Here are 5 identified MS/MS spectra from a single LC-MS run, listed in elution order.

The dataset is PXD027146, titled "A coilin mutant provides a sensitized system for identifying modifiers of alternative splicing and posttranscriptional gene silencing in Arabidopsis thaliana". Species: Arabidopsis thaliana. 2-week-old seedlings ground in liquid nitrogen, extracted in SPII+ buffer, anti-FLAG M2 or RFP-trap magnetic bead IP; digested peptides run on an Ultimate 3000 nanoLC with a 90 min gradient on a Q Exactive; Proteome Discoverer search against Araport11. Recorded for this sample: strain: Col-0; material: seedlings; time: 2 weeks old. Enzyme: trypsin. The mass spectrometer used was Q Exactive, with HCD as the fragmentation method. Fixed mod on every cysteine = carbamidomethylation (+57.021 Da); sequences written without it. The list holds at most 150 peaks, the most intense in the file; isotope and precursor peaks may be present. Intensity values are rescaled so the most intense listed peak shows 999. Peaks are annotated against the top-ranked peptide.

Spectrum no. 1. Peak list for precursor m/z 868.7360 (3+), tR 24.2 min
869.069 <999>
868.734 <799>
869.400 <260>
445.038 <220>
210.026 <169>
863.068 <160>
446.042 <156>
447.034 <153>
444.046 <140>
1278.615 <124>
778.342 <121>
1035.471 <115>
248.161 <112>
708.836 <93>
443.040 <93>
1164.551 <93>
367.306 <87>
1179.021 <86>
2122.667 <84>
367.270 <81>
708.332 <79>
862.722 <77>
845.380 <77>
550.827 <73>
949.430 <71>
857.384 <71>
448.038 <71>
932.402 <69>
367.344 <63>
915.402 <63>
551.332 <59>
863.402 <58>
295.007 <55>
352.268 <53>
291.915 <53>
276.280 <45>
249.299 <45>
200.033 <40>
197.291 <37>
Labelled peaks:
| m/z | ion |
|---|---|
| 869.069 | parent+++ iso1 |
| 868.734 | parent+++ |
| 869.400 | parent+++ iso2 |
| 863.068 | parent-NH3+++ |
| 1278.615 | y11 |
| 778.342 | b13++ |
| 1035.471 | b17++ |
| 248.161 | y2 |
| 708.836 | y12++ iso1 |
| 1164.551 | y10 |
| 1179.021 | b20++ |
| 708.332 | y12++ |
| 862.722 | parent-H2O+++ |
| 845.380 | b7 |
| 932.402 | b8 |
| 863.402 | parent-NH3+++ iso1 |
Best candidate: RSSQQEESKEHNDLCQLSAETK (prob. 0.90)
Elemental formula: C103H170N34O43S
Order not fixed by the main ion series: R1-E7, K9-E10, L14-L17, S18-E20, T21-K22

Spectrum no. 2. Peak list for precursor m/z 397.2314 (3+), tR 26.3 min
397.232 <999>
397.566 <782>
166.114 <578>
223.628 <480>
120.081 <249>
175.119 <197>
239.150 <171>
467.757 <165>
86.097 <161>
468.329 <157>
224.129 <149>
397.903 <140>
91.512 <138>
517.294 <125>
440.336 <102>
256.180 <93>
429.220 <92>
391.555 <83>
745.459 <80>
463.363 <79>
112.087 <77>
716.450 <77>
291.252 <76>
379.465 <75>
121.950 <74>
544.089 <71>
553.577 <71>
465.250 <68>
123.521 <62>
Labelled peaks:
| m/z | ion |
|---|---|
| 397.232 | parent+++ |
| 397.566 | parent+++ iso1 |
| 166.114 | y2++ |
| 223.628 | y3++ |
| 120.081 | imm(F) |
| 175.119 | y1 |
| 239.150 | b2-NH3 |
| 467.757 | y7++ |
| 86.097 | imm(L/I) |
| 468.329 | b4 |
| 224.129 | y3++ iso1 |
| 397.903 | parent+++ iso2 |
| 440.336 | a4 |
| 256.180 | b2 |
| 429.220 | y3-NH3 |
| 391.555 | parent-NH3+++ |
| 112.087 | imm(R-NH3) |
Best candidate: VRLVFEDRR (prob. 0.99)
Elemental formula: C52H88N18O14
Order not fixed by the main ion series: V1-R2, L3-V4, F5-E6

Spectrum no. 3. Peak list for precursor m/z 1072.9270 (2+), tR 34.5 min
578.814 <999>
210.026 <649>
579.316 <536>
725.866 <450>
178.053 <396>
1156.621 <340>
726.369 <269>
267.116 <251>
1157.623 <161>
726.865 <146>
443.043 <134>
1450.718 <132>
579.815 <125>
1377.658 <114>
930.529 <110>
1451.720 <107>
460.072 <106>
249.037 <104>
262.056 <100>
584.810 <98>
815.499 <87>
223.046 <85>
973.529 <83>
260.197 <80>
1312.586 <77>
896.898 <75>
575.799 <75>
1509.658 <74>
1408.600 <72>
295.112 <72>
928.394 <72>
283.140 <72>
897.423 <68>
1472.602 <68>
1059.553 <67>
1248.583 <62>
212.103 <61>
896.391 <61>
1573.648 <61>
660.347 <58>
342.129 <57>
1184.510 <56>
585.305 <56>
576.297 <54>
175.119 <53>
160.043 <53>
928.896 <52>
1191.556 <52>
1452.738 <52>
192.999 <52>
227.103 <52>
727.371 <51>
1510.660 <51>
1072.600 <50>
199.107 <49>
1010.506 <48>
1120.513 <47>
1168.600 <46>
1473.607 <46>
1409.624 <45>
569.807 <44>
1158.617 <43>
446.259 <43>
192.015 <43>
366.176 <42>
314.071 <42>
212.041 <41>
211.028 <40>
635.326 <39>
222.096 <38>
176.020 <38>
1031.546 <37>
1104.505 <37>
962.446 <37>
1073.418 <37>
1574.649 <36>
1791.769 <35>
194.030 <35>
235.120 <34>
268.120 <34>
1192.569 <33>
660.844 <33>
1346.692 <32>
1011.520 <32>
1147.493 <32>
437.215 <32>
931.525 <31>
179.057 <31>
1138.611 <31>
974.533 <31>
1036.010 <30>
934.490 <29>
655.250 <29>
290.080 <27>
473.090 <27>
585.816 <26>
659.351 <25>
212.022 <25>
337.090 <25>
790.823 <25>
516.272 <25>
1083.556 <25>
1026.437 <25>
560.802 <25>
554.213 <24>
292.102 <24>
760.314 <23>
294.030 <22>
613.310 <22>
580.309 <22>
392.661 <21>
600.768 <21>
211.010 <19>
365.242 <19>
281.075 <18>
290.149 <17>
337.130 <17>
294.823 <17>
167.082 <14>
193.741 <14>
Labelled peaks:
| m/z | ion |
|---|---|
| 1312.586 | y12 |
| 896.898 | y17-CH4SO++ iso1 |
| 1509.658 | y14-CH4SO |
| 1408.600 | y13-CH4SO |
| 928.394 | y17++ |
| 1472.602 | y13 |
| 896.391 | y17-CH4SO++ |
| 1573.648 | y14 |
| 1184.510 | y10 |
| 175.119 | y1 |
| 928.896 | y17++ iso1 |
| 1191.556 | y11-CH4SO |
| 1510.660 | y14-CH4SO iso1 |
| 1120.513 | y10-CH4SO |
| 1473.607 | y13 iso1 |
| 962.446 | y8-CH4SO |
| 1574.649 | y14 iso1 |
| 1192.569 | y11-CH4SO iso1 |
| 437.215 | y3 |
| 655.250 | b6-H2O |
| 290.080 | b2 |
| 1026.437 | y8 |
| 290.149 | y2 |
Best candidate: ECPNATCGAGTFM(ox)ASHFDR (prob. 0.90)
Elemental formula: C87H129N27O31S3
Order not fixed by the main ion series: E1-C2, P3-A5, G8-A9, G10-T11, F12-H16

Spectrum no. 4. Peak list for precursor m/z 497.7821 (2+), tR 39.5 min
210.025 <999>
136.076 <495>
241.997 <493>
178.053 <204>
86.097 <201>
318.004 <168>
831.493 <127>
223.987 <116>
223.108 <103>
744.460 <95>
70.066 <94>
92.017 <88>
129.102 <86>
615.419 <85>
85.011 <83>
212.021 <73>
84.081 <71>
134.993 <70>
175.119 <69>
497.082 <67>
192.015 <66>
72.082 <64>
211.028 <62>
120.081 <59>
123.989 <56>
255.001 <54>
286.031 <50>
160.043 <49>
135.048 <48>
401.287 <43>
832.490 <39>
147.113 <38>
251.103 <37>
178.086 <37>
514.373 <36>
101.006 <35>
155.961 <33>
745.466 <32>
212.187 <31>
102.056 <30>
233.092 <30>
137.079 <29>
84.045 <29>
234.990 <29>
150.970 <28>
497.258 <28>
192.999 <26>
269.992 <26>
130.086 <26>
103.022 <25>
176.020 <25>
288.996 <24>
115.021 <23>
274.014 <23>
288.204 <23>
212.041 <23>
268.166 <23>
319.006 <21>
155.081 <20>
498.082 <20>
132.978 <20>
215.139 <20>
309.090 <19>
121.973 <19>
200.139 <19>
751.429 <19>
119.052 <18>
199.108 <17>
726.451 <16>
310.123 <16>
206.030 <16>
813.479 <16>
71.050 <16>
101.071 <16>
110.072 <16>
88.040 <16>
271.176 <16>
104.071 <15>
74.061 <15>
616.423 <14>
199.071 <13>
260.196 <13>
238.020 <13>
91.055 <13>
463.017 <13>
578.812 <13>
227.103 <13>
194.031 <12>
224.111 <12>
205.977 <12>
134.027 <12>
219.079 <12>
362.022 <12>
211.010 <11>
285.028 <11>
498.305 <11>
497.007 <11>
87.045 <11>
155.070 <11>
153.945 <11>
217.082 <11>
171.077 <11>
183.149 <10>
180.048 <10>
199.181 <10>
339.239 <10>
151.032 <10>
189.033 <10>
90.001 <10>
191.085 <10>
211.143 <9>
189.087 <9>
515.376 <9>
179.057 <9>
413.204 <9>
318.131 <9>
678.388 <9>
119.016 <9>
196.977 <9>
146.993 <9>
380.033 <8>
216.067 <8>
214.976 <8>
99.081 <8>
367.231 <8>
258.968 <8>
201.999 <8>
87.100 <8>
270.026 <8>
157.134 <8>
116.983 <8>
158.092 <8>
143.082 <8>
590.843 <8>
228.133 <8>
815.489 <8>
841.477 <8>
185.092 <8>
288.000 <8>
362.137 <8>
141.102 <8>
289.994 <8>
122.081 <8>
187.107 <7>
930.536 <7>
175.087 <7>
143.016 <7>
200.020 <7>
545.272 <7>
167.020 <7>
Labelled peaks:
| m/z | ion |
|---|---|
| 136.076 | imm(Y) |
| 86.097 | imm(L/I) |
| 831.493 | y7 |
| 223.108 | a2 |
| 744.460 | y6 |
| 615.419 | y5 |
| 175.119 | y1 |
| 401.287 | y3 |
| 832.490 | y7 iso1 |
| 251.103 | b2 |
| 514.373 | y4 |
| 745.466 | y6 iso1 |
| 102.056 | imm(E) |
| 233.092 | b2-H2O |
| 137.079 | imm(Y) iso1 |
| 84.045 | imm(E-H2O) |
| 288.204 | y2 |
| 726.451 | y6-H2O |
| 813.479 | y7-H2O |
| 271.176 | y2-NH3 |
| 74.061 | imm(T) |
| 616.423 | y5 iso1 |
| 224.111 | a2 iso1 |
| 515.376 | y4 iso1 |
| 318.131 | int. SET |
| 87.100 | imm(L/I) iso1 |
| 158.092 | y1-NH3 |
| 362.137 | b3-H2O |
Best candidate: YSETLILR (prob. 0.99)
Elemental formula: C45H75N11O14
Order not fixed by the main ion series: none

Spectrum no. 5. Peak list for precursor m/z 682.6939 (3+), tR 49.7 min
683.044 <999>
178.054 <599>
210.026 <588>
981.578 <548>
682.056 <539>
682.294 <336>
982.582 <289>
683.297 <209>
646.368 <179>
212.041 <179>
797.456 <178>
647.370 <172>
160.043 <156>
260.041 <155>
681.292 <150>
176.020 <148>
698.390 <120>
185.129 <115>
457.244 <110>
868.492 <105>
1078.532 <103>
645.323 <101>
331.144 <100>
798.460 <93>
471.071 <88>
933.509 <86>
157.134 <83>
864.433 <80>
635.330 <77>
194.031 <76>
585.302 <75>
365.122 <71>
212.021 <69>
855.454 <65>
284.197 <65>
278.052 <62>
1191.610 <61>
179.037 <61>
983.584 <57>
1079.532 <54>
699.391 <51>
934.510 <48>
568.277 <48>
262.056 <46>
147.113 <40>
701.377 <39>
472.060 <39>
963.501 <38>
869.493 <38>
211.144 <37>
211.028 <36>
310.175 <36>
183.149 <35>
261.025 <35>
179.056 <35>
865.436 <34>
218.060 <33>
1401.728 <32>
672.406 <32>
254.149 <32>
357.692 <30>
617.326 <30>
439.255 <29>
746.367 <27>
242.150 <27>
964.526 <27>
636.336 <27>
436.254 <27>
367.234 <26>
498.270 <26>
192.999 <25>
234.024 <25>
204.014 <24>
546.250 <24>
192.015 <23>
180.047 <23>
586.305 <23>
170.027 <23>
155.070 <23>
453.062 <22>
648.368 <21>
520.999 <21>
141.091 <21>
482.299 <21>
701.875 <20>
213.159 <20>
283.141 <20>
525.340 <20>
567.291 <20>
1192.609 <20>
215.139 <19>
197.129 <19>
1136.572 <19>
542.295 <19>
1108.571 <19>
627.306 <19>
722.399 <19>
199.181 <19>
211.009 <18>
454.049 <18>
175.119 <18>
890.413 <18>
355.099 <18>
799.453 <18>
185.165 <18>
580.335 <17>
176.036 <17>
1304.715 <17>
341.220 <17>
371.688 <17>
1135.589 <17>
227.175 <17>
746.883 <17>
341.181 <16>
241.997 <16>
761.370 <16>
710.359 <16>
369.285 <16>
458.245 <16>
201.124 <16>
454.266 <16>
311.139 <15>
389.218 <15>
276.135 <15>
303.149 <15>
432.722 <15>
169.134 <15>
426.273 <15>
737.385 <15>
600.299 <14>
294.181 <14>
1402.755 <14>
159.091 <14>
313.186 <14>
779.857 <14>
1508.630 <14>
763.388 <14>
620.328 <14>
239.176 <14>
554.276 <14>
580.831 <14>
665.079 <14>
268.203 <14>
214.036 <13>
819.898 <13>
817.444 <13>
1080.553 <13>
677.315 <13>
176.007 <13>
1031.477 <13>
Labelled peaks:
| m/z | ion |
|---|---|
| 1078.532 | y9 |
| 645.323 | b6 |
| 864.433 | y7 |
| 635.330 | y5 |
| 855.454 | b8 |
| 1191.610 | y10 |
| 1079.532 | y9 iso1 |
| 147.113 | y1 |
| 701.377 | y12++ |
| 963.501 | y8 |
| 865.436 | y7 iso1 |
| 1401.728 | y12 |
| 617.326 | a6 |
| 746.367 | y6-NH3 |
| 636.336 | y5 iso1 |
| 498.270 | y4 |
| 546.250 | b5 |
| 701.875 | y12++ iso1 |
| 1192.609 | y10 iso1 |
| 542.295 | b10++ |
| 627.306 | b6-H2O |
| 1304.715 | y11 |
| 371.688 | b7++ |
| 432.722 | y7++ |
| 294.181 | y2 |
| 159.091 | b3++ |
| 763.388 | y6 |
Best candidate: STKDNVPLIDVTQHGFFK (prob. 0.90)
Elemental formula: C93H144N24O28
Order not fixed by the main ion series: S1-K3, D4-N5, G15-F16